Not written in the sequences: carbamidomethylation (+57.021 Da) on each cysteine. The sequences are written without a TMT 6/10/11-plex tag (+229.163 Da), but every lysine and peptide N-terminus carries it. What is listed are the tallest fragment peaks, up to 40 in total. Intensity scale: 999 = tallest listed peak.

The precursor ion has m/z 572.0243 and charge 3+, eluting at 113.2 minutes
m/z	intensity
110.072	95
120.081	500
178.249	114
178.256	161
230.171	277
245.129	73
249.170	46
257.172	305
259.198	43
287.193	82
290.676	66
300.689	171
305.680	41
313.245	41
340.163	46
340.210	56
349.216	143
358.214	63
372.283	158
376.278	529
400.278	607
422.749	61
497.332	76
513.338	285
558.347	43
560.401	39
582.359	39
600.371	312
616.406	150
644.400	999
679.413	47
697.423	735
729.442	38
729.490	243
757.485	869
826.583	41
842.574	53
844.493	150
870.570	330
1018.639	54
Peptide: GLPFLLFPSHK
Certainty: 99%
Theoretical neutral mass: 1713.0383 Da; Matched intensity: 91%; Cleavages seen: 10 of 10; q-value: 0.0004; Measured neutral mass: 1713.051 Da
Annotated peaks:
376.28: y1
513.34: y2
257.17: y2²⁺
600.37: y3
300.69: y3²⁺
697.42: y4
349.22: y4²⁺
844.49: y5
422.75: y5²⁺
287.19: b1
400.28: b2
497.33: b3
644.40: b4
757.49: b5
870.57: b6
582.36: y3-H2O
679.41: y4-H2O
340.21: y4-H2O²⁺
259.20: a1
372.28: a2
616.41: a4
729.49: a5
842.57: a6
245.13: internal-PF
358.21: internal-LPF
110.07: immonium H
120.08: immonium F
230.17: whole tag

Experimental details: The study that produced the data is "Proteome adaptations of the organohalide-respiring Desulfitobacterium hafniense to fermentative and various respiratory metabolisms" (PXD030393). Material from Desulfitobacterium hafniense DCB-2 was analysed. The sample: strain: DCB-2; material: cells; extract: OFF-Gel peptide fraction; fraction: 12. Proteins were proteolysed with trypsin. Spectra were acquired by HCD fragmentation; the instrument was Orbitrap Fusion Lumos.